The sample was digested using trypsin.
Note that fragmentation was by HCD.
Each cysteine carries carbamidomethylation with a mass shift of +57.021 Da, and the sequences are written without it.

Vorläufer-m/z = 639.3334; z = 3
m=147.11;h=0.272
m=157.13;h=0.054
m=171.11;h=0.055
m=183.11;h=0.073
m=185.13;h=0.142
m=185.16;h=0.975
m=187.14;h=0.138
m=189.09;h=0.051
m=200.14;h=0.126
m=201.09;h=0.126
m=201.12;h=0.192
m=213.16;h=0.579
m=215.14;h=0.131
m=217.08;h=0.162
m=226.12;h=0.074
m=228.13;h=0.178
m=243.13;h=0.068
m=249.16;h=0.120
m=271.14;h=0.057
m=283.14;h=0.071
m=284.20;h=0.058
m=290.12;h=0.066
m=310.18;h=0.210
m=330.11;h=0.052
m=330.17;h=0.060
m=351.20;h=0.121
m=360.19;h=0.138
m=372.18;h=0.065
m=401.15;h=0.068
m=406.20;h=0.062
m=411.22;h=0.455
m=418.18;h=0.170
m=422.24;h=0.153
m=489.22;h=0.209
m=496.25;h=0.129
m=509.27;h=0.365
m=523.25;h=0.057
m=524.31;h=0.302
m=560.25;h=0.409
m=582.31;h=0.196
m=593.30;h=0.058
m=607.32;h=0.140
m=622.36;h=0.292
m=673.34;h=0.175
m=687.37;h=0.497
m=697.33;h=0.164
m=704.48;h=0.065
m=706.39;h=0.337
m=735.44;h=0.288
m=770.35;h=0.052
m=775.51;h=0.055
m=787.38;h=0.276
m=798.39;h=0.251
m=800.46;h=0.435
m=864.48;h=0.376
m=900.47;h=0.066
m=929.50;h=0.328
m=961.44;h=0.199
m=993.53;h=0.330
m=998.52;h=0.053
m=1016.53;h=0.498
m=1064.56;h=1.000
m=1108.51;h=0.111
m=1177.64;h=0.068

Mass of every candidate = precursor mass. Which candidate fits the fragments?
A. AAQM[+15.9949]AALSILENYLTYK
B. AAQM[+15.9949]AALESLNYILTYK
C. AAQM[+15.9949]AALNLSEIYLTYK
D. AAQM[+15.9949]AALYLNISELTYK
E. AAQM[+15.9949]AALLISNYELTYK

Choice C, AAQM[+15.9949]AALNLSEIYLTYK. A count of matched b and y ions gives 10 for A, 10 for B, 15 for C, 9 for D and 9 for E.

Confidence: high
Identified fragments:
147.11,y_1
271.14,b_3
290.12,internal-M[+15.9949]AA
310.18,y_2
330.17,internal-LSE
401.15,b_4-17
406.20,internal-EIY
411.22,y_3
418.18,b_4
489.22,b_5
496.25,b_6-64
524.31,y_4
560.25,b_6
673.34,b_7
687.37,y_5
770.35,b_8-17
787.38,b_8
800.46,y_6
900.47,b_9
929.50,y_7
998.52,y_8-18
1016.53,y_8
Probable second peptide in the scan: VLAEELLSAGFK/2 at m/z 638.86, with b_2 213.16, b_3 284.20, y_3 351.20, y_4 422.24, y_5 509.27, y_6 622.36, y_7 735.44, y_8 864.48, y_9 993.53, y_10 1064.56